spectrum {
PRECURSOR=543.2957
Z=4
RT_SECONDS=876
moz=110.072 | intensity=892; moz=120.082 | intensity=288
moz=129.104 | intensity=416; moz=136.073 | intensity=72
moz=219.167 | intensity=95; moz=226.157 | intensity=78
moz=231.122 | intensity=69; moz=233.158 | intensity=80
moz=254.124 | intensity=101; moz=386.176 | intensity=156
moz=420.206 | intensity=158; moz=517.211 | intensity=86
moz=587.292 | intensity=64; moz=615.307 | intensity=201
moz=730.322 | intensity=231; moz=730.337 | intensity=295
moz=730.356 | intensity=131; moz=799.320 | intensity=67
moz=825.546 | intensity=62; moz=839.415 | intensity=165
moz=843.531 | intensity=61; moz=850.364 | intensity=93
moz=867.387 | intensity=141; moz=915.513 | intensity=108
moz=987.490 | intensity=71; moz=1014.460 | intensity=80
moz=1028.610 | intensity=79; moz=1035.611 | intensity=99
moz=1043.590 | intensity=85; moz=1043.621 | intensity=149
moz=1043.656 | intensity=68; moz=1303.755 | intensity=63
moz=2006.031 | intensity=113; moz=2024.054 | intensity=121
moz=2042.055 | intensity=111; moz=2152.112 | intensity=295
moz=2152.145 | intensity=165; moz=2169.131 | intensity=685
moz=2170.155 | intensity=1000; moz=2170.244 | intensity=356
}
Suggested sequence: DNRMVNHFIAEFKRKHK [confident]
Modifications: none
Molecular formula: C96H152N32O24S
Monoisotopic mass: 2169.1378 Da
Precursor error: +7.3 ppm
Matched intensity: 52%
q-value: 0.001
Protein's organism: Homo sapiens
Precursor neutral mass: 2169.154 Da
Identified fragments: [(110.072, "immonium H"), (120.082, "immonium F"), (129.104, "y1-H2O+"), (386.176, "b3+"), (517.211, "b4+"), (730.337, "b6+"), (843.531, "y6+"), (850.364, "b7-NH3+"), (867.387, "b7+"), (1014.460, "b8+"), (1043.621, "y8+"), (1303.755, "y10+"), (2006.031, "b16-H2O+"), (2024.054, "b16+"), (2170.155, "parent+")]

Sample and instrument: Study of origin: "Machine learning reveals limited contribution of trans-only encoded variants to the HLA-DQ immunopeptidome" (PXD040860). The sample under study is from Homo sapiens. Conditions of this sample: run type: fraction series; strain: IHW09100; material: HLA-homozygous B lymphoblastoid cells; medium: RPMI with 15% fetal bovine serum and sodium pyruvate; extract: HLA-DQ-bound peptides (SPVL3 antibody affinity eluate); fraction: RP-HPLC fraction 22. Take into account that no protease digestion was applied to these peptides. The peptides were measured on TripleTOF 5600.